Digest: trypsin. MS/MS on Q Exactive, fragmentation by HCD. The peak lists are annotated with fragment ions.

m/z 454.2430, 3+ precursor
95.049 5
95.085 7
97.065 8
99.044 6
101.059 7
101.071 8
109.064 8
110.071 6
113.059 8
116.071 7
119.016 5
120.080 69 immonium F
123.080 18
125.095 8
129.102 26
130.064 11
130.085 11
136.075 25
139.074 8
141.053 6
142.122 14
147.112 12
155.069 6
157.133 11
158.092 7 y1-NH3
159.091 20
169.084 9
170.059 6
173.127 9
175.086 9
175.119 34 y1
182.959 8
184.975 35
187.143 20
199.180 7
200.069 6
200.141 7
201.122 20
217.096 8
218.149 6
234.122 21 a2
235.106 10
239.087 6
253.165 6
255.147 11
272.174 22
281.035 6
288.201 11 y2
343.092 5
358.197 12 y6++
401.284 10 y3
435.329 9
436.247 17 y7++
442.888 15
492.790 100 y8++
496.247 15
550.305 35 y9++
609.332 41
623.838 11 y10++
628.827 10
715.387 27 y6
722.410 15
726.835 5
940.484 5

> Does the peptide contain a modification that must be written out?
Yes, specifically carbamidomethylation on C8.

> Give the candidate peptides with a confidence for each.
NFDLRPGC[Carbamidomethyl]IIR, 0.99